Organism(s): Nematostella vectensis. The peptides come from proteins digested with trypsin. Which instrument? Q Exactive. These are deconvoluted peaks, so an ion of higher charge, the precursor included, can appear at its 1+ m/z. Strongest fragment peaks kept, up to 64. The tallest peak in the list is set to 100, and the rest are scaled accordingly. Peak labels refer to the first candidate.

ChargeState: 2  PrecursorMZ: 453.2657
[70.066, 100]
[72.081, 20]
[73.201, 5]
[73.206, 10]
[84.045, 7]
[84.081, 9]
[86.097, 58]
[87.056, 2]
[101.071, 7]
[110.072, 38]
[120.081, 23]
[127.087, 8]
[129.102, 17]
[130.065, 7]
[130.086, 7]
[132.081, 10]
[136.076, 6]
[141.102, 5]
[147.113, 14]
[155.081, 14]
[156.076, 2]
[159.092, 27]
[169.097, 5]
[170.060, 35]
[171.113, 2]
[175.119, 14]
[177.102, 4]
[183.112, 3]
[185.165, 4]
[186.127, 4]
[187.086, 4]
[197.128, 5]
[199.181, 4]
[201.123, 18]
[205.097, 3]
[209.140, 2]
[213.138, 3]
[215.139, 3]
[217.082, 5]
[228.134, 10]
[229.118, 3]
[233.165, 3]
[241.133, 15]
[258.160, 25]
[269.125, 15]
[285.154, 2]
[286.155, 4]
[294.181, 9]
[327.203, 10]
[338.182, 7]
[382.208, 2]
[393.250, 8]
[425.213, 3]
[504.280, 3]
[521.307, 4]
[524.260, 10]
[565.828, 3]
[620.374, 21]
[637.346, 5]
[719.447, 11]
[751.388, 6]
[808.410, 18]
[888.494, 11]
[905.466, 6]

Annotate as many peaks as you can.
- y1, 147.113
- y2, 294.181
- y3, 393.250
- y4, 521.307
- y5, 620.374
- y6, 719.447
- b2, 286.155
- y1-H2O, 129.102
- y1-NH3, 130.086
- y4-NH3, 504.280
- a2, 258.160
- int. VVQ, 327.203
- imm. V, 72.081
- imm. Q-NH3, 84.045
- imm. K-NH3, 84.081
- imm. Q, 101.071
- imm. F, 120.081
- imm. W, 159.092

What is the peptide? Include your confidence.
1) WVVQVFK (99%)

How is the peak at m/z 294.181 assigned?
Peak m/z 294.181 -> y2: the last 2 residues (FK), charge 1+.

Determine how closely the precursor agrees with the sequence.
The error is -0.3 ppm relative to the theoretical m/z of 453.2658.

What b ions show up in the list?
b2.

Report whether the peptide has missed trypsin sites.
None.